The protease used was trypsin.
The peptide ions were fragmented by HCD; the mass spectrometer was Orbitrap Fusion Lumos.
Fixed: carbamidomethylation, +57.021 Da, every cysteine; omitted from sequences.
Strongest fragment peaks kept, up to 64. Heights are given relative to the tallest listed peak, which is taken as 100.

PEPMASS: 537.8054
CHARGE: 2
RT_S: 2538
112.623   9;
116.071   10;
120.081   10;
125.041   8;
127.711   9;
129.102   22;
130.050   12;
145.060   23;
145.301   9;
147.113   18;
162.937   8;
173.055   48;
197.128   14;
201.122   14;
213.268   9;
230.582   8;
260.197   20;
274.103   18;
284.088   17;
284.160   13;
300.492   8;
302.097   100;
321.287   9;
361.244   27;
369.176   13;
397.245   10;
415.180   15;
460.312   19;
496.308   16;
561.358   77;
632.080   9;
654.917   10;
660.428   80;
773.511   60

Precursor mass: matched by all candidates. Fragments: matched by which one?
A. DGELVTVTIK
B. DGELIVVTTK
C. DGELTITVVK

The answer is A.

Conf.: firm, 99%
Annotated peaks: b3 at 302.10, y6 at 660.43, y5 at 561.36, y7 at 773.51, b2 at 173.06, y3 at 361.24, a2 at 145.06, y1-H2O at 129.10, y2 at 260.20, y4 at 460.31, y1 at 147.11, a3 at 274.10, b3-H2O at 284.09, b4 at 415.18, int. VT at 201.12